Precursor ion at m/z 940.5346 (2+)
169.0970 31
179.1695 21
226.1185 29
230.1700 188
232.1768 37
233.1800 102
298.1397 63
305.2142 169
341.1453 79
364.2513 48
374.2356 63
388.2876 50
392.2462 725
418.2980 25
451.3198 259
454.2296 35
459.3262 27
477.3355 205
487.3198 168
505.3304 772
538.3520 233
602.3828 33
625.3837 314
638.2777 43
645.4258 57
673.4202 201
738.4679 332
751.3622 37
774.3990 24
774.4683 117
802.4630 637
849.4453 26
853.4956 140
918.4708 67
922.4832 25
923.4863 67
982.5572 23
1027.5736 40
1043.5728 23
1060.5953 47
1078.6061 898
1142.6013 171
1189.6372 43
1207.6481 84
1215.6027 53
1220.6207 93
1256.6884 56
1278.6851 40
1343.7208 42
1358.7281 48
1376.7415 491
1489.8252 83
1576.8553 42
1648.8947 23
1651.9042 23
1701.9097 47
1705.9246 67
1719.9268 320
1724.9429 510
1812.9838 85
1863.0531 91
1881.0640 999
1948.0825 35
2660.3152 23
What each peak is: y1 at 451.3198 | y2 at 538.3520 | y3 at 625.3837 | y4 at 738.4679 | y5 at 853.4956 | y7 at 1078.6061 | y8 at 1207.6481 | y9 at 1278.6851 | b1 at 392.2462 | b2 at 505.3304 | b3 at 602.3828 | b4 at 673.4202 | b5 at 802.4630 | b7 at 1027.5736 | b8 at 1142.6013 | y7-H2O at 1060.5953 | y8-H2O at 1189.6372 | b2-H2O at 487.3198 | a1 at 364.2513 | a2 at 477.3355 | a4 at 645.4258 | a5 at 774.4683 | int. PA at 169.0970 | int. PQ at 226.1185 | int. PAE at 298.1397 | int. PQD at 341.1453 | int. PQDL at 454.2296 | int. PAEPQD at 638.2777 | cleaved tag at 305.2142
Sequence: (+304.21)-SLPAEPQDLSSK(+304.21)
Conf.: very high
Mods: a TMTpro tag on the N-terminus and a TMTpro tag on K12 | Mass error: -0.1 ppm | Measured neutral mass: 1879.055 Da

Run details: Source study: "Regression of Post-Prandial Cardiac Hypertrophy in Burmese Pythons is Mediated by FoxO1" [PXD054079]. The sample derives from Python bivittatus. Sample conditions: material: heart ventricle tissue; mixed: pooled feeding timepoints (TMT multiplex). Proteolysis was carried out with trypsin. Measured on Q Exactive HF-X. The peak lists were processed by MaxQuant, which moves fragments of known charge to their 1+ m/z.